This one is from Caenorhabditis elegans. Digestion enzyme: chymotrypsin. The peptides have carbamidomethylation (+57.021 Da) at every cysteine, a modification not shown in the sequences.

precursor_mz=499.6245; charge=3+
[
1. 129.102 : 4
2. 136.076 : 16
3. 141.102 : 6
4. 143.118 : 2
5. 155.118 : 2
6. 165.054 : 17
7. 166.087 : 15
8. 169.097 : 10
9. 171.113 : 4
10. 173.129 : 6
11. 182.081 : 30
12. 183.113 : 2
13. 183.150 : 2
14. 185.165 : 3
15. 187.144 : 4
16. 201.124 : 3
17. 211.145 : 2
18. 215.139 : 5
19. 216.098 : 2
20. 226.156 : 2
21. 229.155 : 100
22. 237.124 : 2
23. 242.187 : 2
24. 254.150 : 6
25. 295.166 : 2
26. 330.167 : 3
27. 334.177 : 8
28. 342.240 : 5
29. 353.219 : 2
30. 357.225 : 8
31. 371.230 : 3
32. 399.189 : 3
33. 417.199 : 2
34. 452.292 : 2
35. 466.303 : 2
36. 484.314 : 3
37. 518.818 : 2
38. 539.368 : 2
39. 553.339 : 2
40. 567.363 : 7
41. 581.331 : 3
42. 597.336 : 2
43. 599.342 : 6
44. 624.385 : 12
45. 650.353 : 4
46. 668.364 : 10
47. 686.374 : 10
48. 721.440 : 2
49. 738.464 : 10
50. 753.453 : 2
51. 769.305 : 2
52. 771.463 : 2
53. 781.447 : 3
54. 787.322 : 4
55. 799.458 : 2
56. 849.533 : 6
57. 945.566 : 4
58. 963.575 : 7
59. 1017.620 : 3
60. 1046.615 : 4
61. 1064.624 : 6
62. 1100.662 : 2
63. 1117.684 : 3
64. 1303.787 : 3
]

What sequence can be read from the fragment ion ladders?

Converting the precursor at m/z 499.6245 (3+) to neutral mass gives 1495.852 Da.

Starting from water plus a proton (19.018), the y series reads from the C-terminus:
y1 166.087: +147.069 = F
y2 237.124: +71.037 = A
y3 334.177: +97.053 = P
MH+ minus the last y ion: 1162.68 = a gap, left open

Reading from the N-terminal end, the b series starts at a proton (1.007):
b2 201.124: +200.117 = possibly L/I + S, or T + V (order not shown)
b3 357.225: +156.101 = R
b5 567.363: +210.138 = possibly L/I + P (order not shown)
b6 624.385: +57.022 = G
b7 721.440: +97.055 = P
b8 849.533: +128.093 = K
b9 963.575: +114.042 = N
b10 1064.624: +101.049 = T

From b 1064.624, y 334.177 and the neutral mass: 99.07 = V

So far the sequence reads <gap 200.117>R<gap 210.138>GPKNTVPAF, with masses in place of the unread parts.

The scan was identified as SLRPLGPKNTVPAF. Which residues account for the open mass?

200.117 Da is SL, whose residues add up to 200.116.
210.138 Da is PL, whose residues add up to 210.137.
Whole peptide: calculated 1495.851 Da, measured 1495.852.

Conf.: high, 99%
Ion assignments:
166.087 y1
237.124 y2
334.177 y3
201.124 b2
357.225 b3
567.363 b5
624.385 b6
721.440 b7
849.533 b8
963.575 b9
1064.624 b10
183.113 b2-H2O
945.566 b9-H2O
1046.615 b10-H2O
173.129 a2
539.368 a5